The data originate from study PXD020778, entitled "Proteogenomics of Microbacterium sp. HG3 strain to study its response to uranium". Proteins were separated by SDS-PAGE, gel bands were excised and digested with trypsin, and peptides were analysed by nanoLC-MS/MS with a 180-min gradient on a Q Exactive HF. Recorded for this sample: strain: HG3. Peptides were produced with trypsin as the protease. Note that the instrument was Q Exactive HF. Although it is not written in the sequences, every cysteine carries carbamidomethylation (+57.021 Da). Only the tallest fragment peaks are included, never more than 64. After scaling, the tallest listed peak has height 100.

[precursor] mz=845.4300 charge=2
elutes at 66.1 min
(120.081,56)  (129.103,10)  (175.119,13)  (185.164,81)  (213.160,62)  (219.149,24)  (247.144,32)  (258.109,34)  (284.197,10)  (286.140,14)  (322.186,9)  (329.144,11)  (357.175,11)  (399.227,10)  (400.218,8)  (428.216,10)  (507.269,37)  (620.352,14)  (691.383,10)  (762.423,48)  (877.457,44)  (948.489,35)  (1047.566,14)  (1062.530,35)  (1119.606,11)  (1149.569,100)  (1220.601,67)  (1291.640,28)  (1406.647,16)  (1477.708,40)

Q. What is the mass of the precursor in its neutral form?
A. 1688.845 Da, which is the difference m/z − 1.00728 multiplied by 2.

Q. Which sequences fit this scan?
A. IVADAASNADAAIANFR - 99%

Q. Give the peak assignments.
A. 175.119 is y1 | 322.186 is y2 | 507.269 is y4 | 620.352 is y5 | 691.383 is y6 | 762.423 is y7 | 877.457 is y8 | 948.489 is y9 | 1062.530 is y10 | 1149.569 is y11 | 1220.601 is y12 | 1291.640 is y13 | 1406.647 is y14 | 1477.708 is y15 | 213.160 is b2 | 284.197 is b3 | 399.227 is b4 | 185.164 is a2 | 258.109 is int(ADA) | 286.140 is int(VAD) | 329.144 is int(ADAA) | 357.175 is int(VADA) | 120.081 is immonium F

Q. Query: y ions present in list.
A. y1, y2, y4, y5, y6, y7, y8, y9, y10, y11, y12, y13, y14 and y15.